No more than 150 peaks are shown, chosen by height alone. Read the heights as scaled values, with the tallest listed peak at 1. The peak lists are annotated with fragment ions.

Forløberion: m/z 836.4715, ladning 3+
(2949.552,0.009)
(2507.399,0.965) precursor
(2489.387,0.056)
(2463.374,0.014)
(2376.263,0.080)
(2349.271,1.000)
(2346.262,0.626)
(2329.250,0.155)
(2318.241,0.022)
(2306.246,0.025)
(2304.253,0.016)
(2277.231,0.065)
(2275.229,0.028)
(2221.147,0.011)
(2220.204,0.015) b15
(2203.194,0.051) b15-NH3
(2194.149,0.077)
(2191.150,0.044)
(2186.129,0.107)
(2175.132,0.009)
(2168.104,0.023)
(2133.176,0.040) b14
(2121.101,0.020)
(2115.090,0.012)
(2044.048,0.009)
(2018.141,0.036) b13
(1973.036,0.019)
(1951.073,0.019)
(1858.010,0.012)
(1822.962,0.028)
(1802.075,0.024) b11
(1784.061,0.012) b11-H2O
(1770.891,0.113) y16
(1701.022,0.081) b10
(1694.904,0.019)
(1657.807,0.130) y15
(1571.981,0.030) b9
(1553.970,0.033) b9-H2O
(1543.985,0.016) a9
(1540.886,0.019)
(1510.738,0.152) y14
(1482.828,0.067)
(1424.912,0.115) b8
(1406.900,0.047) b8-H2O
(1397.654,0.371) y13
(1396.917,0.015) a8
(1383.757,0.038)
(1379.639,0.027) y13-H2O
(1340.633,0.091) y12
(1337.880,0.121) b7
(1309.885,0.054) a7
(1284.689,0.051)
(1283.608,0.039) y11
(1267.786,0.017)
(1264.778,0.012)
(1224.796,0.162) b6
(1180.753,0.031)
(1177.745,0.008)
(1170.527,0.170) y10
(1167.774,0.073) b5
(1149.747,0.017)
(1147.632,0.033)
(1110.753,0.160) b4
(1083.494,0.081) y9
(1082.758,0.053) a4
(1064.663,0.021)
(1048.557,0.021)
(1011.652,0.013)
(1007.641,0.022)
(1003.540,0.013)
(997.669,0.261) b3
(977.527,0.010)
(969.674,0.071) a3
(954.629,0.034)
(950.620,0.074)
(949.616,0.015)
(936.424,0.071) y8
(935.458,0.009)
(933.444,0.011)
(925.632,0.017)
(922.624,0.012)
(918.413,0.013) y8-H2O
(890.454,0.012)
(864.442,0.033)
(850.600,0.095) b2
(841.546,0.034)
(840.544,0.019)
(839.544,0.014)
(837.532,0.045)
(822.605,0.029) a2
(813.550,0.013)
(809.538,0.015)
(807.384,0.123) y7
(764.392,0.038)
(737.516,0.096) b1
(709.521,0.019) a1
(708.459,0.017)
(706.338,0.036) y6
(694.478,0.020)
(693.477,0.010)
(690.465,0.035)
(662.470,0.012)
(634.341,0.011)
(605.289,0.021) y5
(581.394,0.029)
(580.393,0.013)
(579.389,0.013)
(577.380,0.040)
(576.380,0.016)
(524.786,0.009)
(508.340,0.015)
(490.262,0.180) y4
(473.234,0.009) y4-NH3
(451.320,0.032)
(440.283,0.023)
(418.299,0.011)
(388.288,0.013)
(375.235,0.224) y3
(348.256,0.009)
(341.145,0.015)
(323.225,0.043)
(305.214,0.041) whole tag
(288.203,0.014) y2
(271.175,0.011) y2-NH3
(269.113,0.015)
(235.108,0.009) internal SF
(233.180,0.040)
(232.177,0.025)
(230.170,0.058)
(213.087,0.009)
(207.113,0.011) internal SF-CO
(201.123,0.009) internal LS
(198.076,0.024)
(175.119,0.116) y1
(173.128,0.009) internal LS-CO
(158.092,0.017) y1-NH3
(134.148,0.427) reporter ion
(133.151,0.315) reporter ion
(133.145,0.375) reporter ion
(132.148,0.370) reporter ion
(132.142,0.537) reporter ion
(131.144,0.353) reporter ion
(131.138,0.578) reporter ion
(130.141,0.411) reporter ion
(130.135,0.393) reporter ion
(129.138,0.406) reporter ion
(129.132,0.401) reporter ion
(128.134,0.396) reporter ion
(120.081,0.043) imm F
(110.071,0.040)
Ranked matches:
* (tmtpro)-K(tmtpro)LFIGGLSFETTDDSLR	99%
Mods: a TMTpro tag on the N-terminus and a TMTpro tag on K1
Precursor error: -0.1 ppm
Backbone bonds with an ion: 16 of 16
Observed mass: 2506.393 Da

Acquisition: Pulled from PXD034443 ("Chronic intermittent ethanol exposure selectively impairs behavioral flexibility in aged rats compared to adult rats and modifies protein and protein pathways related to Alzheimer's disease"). The sample comes from Rattus norvegicus. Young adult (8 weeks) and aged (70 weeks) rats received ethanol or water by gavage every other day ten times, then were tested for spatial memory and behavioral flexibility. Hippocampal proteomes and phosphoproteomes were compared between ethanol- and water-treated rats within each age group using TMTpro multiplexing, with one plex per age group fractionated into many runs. Sample conditions: material: hippocampus; time: aged (70 weeks old at start); tmt mix: ethanol gavage and water gavage rats; fraction: 18. Cleavage enzyme: trypsin. Acquisition instrument: Q Exactive HF.